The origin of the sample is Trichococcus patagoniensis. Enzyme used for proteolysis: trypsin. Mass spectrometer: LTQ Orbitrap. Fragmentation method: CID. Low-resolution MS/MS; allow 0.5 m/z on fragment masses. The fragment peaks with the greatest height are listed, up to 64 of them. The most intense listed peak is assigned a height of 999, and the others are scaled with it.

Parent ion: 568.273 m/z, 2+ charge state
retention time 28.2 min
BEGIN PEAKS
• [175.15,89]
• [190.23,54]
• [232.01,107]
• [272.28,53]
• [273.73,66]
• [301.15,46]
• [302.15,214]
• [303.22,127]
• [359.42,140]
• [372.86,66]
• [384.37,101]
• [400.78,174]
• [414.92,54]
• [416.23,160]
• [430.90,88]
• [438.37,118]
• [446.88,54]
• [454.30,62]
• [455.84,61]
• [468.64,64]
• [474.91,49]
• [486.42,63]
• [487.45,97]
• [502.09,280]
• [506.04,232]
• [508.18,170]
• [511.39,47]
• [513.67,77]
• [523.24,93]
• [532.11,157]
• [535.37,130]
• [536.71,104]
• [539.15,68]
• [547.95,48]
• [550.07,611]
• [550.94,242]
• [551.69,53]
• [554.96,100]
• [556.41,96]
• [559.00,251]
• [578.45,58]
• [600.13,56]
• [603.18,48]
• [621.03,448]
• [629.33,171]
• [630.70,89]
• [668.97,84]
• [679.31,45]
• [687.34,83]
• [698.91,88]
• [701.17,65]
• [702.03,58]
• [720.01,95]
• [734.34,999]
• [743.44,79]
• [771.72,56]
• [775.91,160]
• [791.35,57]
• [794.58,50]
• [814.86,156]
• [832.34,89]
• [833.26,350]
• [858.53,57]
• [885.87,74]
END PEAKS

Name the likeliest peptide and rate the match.
- EGFDAEALAGR - 0.99

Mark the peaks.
[(175.15, "y1 +R"), (232.01, "y2 +G"), (416.23, "y4 +LA"), (487.45, "y5 +A"), (687.34, "y7 +AE"), (833.26, "b8"), (502.09, "b5-H2O")]

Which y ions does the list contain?
y1, y2, y4, y5 and y7.

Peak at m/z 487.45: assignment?
The ion y5 gives the peak at m/z 487.45; it corresponds to the last 5 residues (ALAGR), charge 1+.

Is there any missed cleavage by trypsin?
Missed sites: 0.

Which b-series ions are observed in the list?
b8.